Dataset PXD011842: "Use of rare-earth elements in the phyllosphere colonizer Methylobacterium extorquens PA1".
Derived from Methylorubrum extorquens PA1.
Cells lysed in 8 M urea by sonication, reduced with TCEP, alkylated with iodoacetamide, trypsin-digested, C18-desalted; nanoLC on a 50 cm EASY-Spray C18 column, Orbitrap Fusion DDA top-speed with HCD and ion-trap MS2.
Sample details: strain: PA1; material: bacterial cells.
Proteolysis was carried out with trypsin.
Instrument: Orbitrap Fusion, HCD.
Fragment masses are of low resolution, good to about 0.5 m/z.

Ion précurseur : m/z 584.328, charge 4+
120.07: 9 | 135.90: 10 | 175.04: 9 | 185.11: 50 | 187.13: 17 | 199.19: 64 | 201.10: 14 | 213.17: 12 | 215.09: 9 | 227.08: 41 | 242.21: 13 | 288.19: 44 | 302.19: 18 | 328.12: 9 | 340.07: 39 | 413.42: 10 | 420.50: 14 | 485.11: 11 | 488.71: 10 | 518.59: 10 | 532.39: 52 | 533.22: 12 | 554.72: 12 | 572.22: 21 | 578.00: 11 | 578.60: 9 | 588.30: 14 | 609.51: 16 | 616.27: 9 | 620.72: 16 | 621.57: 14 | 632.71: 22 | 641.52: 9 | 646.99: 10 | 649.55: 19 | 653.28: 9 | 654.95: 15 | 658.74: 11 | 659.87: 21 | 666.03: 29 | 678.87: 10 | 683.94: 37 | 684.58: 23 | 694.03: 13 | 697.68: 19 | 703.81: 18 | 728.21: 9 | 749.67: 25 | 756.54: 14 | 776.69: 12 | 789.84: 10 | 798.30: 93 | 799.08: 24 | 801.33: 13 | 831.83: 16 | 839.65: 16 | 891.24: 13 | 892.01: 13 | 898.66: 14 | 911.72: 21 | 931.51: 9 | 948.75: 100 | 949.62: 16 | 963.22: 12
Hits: {"IILVDGEPMGAINRVPAKGDIR": "99%"}
Elemental formula: C102H176N30O30S; Theoretical neutral mass: 2333.2889 Da; Intensity explained: 42%; Protein match: Glutathione synthetase (gshB, A0AAX3WL19); Residues: 211-232; Organism: Methylorubrum extorquens; Observed mass: 2333.283 Da
Peak identities:
y1: 175.04
a2: 199.19
b2: 227.08
y2: 288.19
b3: 340.07
y15+++: 532.39
y5: 588.30
y13++: 683.94
y14++: 749.67
y7: 756.54
y15++: 798.30
y17++: 891.24
y18++: 948.75